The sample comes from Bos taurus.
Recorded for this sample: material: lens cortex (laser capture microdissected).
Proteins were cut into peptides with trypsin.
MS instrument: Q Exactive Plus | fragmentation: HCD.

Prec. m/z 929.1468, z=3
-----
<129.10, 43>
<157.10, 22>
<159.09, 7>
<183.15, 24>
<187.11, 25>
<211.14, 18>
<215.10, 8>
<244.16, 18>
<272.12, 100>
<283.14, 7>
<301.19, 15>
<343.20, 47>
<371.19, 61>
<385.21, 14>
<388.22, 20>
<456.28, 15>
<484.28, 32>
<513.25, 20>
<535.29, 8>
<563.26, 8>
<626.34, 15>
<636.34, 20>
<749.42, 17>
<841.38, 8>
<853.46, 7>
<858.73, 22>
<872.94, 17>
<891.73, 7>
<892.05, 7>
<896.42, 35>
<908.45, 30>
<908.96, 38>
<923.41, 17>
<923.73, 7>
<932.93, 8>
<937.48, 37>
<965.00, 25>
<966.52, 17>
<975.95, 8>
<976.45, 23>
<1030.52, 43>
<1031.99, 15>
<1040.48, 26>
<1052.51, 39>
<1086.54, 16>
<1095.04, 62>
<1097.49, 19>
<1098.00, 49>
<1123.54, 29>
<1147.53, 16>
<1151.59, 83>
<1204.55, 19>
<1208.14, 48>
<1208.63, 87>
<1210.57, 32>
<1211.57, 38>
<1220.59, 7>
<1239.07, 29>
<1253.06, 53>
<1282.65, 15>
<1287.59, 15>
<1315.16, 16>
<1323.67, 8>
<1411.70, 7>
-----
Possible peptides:
#1 GVDVIIEMLANVNLSNDLNLLSHGGR with a sodium ion in place of a proton (+21.982 Da); the site is not settled | toss-up, 40%
Peak labels: 129.10 (a2) | 157.10 (b2) | 272.12 (b3) | 343.20 (a4) | 371.19 (b4) | 456.28 (a5) | 484.28 (b5) | 513.25 (y5) | 626.34 (y6) | 853.46 (y8) | 872.94 (y16^2+) | 908.45 (y17^2+) | 908.96 (y17^2+ iso1) | 965.00 (y18^2+) | 1030.52 (y19^2+) | 1086.54 (y10-NH3) | 1095.04 (y20^2+) | 1151.59 (y21^2+) | 1208.14 (y22^2+) | 1287.59 (y12-NH3) | 1315.16 (y24^2+)